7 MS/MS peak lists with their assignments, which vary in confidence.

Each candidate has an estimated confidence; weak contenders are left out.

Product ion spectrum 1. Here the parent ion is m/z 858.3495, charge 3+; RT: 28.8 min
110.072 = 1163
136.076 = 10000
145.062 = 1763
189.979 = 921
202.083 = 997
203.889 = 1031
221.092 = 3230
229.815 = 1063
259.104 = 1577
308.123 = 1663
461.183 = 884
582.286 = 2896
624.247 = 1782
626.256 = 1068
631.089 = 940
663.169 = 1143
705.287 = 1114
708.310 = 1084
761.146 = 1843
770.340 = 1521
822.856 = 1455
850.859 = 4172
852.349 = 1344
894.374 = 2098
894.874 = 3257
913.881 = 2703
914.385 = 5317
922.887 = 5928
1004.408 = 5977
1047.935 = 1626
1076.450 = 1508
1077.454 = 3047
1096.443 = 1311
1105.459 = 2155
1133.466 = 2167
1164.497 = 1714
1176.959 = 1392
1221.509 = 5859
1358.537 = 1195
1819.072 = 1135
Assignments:
770.34: y8
914.39: y10
1077.45: y11
1164.50: y12
1221.51: y13
708.31: y15++
850.86: y20++
894.37: y21++
922.89: y22++
1004.41: y23++
1047.94: y24++
1076.45: y25++
1133.47: y27++
1176.96: y28++
221.09: b2
308.12: b3
705.29: b18++
913.88: y22-H2O++
1096.44: y26-NH3++
461.18: b6-H2O
852.35: p-H2O+++
145.06: int(GS)
202.08: int(GSG)
259.10: int(GSGG)
110.07: Imm-H
136.08: Imm-Y
894.87: y21++ isotope
Possible identities:
* YGSGGGSYGSGGGGGGHGSYGSGSSSGGYR	90%
PTMs: none | Precursor error: +1.2 ppm | Intensity explained: 80% | Backbone bonds with an ion: 14 of 29

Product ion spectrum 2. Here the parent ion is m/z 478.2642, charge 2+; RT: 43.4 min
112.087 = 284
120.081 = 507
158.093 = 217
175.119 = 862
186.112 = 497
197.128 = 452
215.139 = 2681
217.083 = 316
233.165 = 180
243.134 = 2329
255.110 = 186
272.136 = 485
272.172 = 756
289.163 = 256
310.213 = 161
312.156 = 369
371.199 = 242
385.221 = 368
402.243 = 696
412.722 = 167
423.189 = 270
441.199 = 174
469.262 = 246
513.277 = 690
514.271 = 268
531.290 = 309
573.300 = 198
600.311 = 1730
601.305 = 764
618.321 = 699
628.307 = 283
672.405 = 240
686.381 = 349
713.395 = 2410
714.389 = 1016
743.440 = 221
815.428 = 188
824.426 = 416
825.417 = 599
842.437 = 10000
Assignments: none
Possible identities: unassigned

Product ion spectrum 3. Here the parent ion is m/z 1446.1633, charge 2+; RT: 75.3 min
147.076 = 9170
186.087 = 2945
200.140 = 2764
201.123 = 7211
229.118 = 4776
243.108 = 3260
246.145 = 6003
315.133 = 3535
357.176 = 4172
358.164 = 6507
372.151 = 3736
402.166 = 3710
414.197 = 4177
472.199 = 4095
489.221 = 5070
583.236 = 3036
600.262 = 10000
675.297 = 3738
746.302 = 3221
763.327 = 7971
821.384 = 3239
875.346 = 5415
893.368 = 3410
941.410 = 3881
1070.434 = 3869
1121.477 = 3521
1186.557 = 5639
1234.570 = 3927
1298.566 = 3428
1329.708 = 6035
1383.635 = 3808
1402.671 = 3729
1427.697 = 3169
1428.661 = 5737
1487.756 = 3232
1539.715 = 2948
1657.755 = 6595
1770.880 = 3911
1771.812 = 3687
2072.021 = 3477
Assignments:
147.08: y1
246.15: y2
1428.66: y13
1657.76: y15
229.12: b2
358.16: b3
472.20: b4
600.26: b5
763.33: b6
1121.48: b9
1234.57: b10
357.18: y3-H2O
1298.57: y12-NH3
1539.72: y14-NH3
583.24: b5-NH3
746.30: b6-NH3
875.35: b7-NH3
201.12: a2
186.09: int(GQ)
243.11: int(NQ)
315.13: int(GQE)
372.15: int(ENQ)
402.17: int(SGQE)
414.20: int(GQEV)
Possible identities:
* DIENQYETQITQIEHEVSSSGQEVQ	90%
PTMs: none | Precursor error: +0.6 ppm | Intensity explained: 66% | Backbone bonds with an ion: 10 of 24

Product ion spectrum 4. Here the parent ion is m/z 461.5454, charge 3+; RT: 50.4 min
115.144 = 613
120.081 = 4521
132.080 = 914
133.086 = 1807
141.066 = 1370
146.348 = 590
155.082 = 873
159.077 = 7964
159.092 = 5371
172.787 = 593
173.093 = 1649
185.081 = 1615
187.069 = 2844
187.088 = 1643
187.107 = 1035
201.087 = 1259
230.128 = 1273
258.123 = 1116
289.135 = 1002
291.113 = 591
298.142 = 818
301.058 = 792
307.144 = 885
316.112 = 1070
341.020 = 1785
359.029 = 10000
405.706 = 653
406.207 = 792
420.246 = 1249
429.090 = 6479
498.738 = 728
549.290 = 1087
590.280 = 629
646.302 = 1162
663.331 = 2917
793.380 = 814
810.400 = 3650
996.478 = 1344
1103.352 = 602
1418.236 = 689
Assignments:
420.25: y3
549.29: y4
663.33: y5
810.40: y6
405.71: y6++
996.48: y7
498.74: y7++
187.07: b2
316.11: b3
187.11: y1-H2O
646.30: y5-NH3
793.38: y6-NH3
590.28: y9-NH3++
159.08: a2
173.09: int(AE-CO)
201.09: int(AE)
230.13: int(AW-CO)
258.12: int(AW)
120.08: Imm-F
159.09: Imm-W
Possible identities:
* DAEAWFNEKSK[+58.0055]	55%
* DAEAWFNEK[+58.0055]SK	20%
* none of these	25%
Same sequence; the site is what is uncertain.

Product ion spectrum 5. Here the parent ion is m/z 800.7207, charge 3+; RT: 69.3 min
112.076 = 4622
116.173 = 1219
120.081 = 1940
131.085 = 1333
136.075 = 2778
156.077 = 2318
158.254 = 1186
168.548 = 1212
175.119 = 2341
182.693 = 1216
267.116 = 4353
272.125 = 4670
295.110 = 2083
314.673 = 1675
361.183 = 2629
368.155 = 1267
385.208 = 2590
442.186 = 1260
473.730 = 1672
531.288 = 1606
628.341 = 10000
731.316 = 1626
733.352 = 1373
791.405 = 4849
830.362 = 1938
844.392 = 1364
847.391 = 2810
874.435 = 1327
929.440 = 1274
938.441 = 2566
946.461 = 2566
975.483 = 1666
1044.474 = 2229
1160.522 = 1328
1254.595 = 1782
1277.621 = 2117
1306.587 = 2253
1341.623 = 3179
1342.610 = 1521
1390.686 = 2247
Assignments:
175.12: y1
361.18: y3
531.29: y5
628.34: y6
314.67: y6++
791.41: y7
938.44: y8
272.13: b2
385.21: b3
733.35: b6
847.39: b7
946.46: b8
473.73: b8++
975.48: y9-CH4SO
1390.69: y14-CH4SO
830.36: b7-NH3
929.44: b8-NH3
136.08: Imm-Y
Possible identities:
* K[+27.9949]DLYANNVLSGGTTM[+15.9949]YPGIADR	85%
* [+27.9949]-KDLYANNVLSGGTTM[+15.9949]YPGIADR	5%
Same sequence; the site is what is uncertain.
PTMs: formylation on K1 and oxidation on M15 | Precursor error: -1.0 ppm | Intensity explained: 55% | Backbone bonds with an ion: 11 of 21

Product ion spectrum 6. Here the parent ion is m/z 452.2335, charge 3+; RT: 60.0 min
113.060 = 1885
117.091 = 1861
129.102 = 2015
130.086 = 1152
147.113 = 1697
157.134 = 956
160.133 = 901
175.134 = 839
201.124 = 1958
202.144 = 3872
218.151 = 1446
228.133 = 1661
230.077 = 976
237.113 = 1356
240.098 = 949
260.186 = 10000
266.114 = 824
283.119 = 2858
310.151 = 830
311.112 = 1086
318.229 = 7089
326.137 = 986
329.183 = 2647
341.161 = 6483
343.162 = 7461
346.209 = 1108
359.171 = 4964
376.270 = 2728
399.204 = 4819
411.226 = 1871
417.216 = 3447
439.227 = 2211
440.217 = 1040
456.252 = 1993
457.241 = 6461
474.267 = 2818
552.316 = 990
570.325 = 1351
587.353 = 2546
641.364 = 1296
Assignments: none
Possible identities: none found

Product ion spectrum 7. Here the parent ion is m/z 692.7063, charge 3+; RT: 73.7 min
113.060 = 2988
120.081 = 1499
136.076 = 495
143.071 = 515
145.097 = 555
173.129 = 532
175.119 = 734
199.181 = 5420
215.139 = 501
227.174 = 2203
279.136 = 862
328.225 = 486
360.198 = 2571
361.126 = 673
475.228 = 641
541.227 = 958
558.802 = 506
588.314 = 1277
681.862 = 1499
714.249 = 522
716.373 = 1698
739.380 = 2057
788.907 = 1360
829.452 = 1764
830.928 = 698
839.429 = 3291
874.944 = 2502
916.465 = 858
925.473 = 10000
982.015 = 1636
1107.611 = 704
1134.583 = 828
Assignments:
175.12: y1
360.20: y3
475.23: y4
588.31: y5
716.37: y6
829.45: y7
739.38: y13++
788.91: y14++
839.43: y15++
874.94: y16++
925.47: y17++
982.02: y18++
227.17: b2
328.23: b3
1134.58: b11
830.93: y15-NH3++
916.47: y17-H2O++
199.18: a2
215.14: int(LT)
Possible identities:
* ILTATVDNANVLLQIDNAR + a sodium ion in place of a proton (+21.982 Da) (site open)	90%

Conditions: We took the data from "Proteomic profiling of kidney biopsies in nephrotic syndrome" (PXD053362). The sample derives from Homo sapiens. Kidney biopsies from children and adults with idiopathic nephrotic syndrome, classified as minimal change disease or focal segmental glomerulosclerosis across three age groups, were laser-microdissected into glomeruli and tubulointerstitium and analysed by label-free proteomics. The aim was to find proteomic patterns related to histological pattern and age. Peptides were generated by digestion with trypsin. Instrument: Orbitrap Exploris 480 (fragmentation by HCD).